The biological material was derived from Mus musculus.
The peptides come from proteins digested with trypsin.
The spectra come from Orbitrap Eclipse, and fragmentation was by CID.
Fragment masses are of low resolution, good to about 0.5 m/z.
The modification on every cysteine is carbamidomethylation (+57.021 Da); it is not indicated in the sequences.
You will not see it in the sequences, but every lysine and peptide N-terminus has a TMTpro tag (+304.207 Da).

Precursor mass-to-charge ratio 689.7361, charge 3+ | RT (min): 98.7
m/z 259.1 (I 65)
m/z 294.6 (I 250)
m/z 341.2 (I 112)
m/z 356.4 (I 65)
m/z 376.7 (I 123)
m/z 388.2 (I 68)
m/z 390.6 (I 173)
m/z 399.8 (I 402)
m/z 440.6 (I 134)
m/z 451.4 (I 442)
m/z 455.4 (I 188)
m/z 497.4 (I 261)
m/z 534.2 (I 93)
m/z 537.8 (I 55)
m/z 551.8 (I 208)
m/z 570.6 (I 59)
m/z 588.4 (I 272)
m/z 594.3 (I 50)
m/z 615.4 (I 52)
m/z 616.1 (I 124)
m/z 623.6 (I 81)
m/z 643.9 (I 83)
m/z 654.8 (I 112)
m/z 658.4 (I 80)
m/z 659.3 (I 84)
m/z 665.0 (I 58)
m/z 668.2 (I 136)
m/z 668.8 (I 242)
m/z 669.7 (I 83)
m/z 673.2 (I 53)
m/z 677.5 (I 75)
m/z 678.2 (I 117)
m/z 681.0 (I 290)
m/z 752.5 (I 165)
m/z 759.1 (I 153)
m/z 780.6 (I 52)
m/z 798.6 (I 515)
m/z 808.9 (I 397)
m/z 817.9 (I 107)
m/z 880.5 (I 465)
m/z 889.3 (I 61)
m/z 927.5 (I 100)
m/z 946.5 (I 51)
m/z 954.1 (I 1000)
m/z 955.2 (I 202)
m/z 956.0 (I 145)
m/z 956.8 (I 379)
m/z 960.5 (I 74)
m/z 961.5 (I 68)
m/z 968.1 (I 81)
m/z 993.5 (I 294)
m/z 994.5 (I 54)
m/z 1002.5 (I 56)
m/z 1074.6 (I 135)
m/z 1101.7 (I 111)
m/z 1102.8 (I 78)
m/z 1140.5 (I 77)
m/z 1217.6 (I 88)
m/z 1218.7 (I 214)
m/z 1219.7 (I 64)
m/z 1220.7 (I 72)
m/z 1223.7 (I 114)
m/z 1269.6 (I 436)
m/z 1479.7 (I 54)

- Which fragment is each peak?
  451.4  y1 +K
588.4  y2 +H
294.6  y2²⁺
798.6  y4 +PL
399.8  y4²⁺
927.5  y5 +E
1074.6  y6 +F
537.8  y6²⁺
594.3  y7²⁺ +I
658.4  y8²⁺ +Q
534.2  b2 +TQ
341.2  b3²⁺ +F
752.5  b4 +A
376.7  b4²⁺
880.5  b5 +Q
993.5  b6 +I
497.4  b6²⁺
1140.5  b7 +F
1269.6  b8 +E
1479.7  b10 +PL
808.9  b11²⁺ +H
780.6  y4-H2O
994.5  b6 13C

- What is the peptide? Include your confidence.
  1. TQFAQIFEPLHK	99%

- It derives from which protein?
  Sister chromatid cohesion protein PDS5 homolog B (Pds5b, Q4VA53), residues 742 to 753.

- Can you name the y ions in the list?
  y1, y2, y4, y5, y6, y7 and y8.